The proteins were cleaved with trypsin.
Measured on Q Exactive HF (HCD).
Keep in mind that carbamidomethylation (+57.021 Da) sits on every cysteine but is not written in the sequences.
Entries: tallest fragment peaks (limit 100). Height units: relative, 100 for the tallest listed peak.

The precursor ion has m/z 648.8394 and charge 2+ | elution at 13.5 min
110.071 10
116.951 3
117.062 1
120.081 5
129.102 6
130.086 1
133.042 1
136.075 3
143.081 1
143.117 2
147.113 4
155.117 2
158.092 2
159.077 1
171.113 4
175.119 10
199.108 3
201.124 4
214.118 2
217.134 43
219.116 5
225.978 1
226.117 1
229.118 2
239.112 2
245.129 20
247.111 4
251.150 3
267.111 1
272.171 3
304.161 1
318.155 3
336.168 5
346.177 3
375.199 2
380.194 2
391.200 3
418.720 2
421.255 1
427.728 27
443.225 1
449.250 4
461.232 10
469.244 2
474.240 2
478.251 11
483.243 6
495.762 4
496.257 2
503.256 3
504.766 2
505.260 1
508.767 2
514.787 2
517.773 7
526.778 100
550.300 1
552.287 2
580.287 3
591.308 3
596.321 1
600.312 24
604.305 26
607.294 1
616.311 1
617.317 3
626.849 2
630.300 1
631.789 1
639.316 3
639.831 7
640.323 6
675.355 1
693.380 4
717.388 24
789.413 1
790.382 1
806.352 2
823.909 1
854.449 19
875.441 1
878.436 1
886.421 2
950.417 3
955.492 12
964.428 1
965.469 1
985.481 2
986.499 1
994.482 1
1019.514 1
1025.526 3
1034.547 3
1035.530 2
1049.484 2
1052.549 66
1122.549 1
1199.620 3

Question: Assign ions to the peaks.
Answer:
175.119	y1
304.161	y2
375.199	y3
503.256	y4
604.305	y5
717.388	y6
854.449	y7
427.728	y7²⁺
955.492	y8
478.251	y8²⁺
1052.549	y9
526.778	y9²⁺
1199.620	y10
600.312	y10²⁺
245.129	b2
443.225	b4
580.287	b5
1122.549	b10
158.092	y1-NH3
418.720	y7-H2O²⁺
469.244	y8-H2O²⁺
1034.547	y9-H2O
1035.530	y9-NH3
517.773	y9-H2O²⁺
591.308	y10-H2O²⁺
675.355	b6-H2O
217.134	a2
639.831	precursor-H2O²⁺
640.323	precursor-NH3²⁺
171.113	int PT-CO
199.108	int PT
239.112	int TH
251.150	int HI
318.155	int PTH-H2O
336.168	int PTH
346.177	int FPT
449.250	int PTHI
550.300	int PTHIT
110.071	immonium H
120.081	immonium F

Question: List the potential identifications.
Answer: PFPTHITQAER
Chance of being right: 99%

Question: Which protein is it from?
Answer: Dolichyl-diphosphooligosaccharide--protein glycosyltransferase subunit 1 (F2P81_013008, A0A6A4STM7), residues 137 to 147 (not unique: other genes encoding it, 1).

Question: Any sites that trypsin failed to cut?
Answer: No.